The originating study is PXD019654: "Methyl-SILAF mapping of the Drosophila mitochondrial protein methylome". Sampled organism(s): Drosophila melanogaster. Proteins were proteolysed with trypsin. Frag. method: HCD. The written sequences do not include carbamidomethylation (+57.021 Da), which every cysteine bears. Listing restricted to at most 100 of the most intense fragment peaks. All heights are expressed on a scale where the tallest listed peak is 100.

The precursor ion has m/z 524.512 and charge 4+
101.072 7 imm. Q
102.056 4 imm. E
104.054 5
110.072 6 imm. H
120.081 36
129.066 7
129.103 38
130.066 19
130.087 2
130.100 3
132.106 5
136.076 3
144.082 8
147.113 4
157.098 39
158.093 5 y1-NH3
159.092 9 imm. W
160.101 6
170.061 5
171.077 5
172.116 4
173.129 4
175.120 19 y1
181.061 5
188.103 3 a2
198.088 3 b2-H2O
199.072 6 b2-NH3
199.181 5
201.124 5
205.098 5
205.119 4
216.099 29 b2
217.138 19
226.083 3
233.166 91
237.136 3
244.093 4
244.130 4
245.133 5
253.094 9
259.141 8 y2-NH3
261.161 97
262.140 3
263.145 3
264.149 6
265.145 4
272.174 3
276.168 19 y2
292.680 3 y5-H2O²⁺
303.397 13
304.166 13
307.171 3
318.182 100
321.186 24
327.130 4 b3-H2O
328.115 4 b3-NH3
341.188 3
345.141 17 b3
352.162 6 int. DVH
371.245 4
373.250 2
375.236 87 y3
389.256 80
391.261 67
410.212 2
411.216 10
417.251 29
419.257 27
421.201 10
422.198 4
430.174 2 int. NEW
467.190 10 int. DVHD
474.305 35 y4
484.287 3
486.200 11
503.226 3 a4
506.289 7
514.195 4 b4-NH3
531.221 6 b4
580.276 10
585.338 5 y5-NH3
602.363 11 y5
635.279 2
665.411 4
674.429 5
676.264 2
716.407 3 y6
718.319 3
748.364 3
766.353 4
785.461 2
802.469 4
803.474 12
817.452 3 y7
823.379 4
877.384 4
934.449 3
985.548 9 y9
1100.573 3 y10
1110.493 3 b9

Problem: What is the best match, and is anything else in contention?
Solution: TNEWIDVHDPATNQVVTR
Reliability: high

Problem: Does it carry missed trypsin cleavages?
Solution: It has none.